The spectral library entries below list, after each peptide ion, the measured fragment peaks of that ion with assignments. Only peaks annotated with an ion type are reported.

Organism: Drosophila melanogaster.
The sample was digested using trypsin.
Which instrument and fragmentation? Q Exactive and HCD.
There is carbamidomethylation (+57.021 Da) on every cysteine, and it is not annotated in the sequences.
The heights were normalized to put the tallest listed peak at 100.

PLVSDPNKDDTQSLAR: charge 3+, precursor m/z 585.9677
101.072 / 6 imm. Q
158.093 / 6 y1-NH3
173.129 / 4 SL-CO internal
175.119 / 29 y1
183.149 / 100 a2
184.109 / 7 PN-CO internal
185.093 / 7 DP-CO internal
185.165 / 14 LV-CO internal
201.124 / 5 SL internal
211.144 / 62 b2
212.103 / 27 PN internal
213.087 / 5 DP internal
213.160 / 8 LV internal
229.130 / 5 y2-NH3
230.114 / 5 TQ internal
243.145 / 5 NK internal
246.156 / 7 y2
310.212 / 5 b3
340.198 / 9 PNK internal
446.272 / 17 y4
455.225 / 5 DPNK internal
512.275 / 6 b5
517.268 / 10 y9²⁺
570.255 / 4 PNKDD internal
614.304 / 14 y11-NH3²⁺
622.817 / 21 y11²⁺
675.379 / 37 y6
773.380 / 4 y14²⁺
790.405 / 32 y7
905.434 / 49 y8
1033.529 / 21 y9
1130.543 / 4 y10-NH3
1147.562 / 9 y10
1244.614 / 12 y11
Probability: 99%

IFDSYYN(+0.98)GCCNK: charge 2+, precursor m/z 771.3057
120.081 / 100 imm. F
129.102 / 40 y1-H2O
130.086 / 6 y1-NH3
133.043 / 10 imm. C(cam)
136.076 / 51 imm. Y
147.113 / 12 y1
203.067 / 5 DS internal
218.060 / 3 GC internal
233.165 / 44 a2
235.108 / 12 FD-CO internal
244.129 / 4 y2-NH3
261.158 / 22 b2
263.104 / 11 FD internal
321.070 / 4 CC internal
332.124 / 9 FDS-H2O internal
333.086 / 12 N(+0.98)GC internal
348.119 / 12 DSY-H2O internal
350.133 / 8 FDS internal
366.131 / 5 DSY internal
376.186 / 6 b3
404.161 / 8 y3-NH3
421.187 / 16 y3
445.209 / 3 b4-H2O
493.118 / 6 N(+0.98)GCC internal
581.217 / 8 y4
621.214 / 3 y5-NH3
638.239 / 28 y5
736.240 / 6 y6-NH3
753.265 / 29 y6
916.331 / 14 y7
Probability: 99%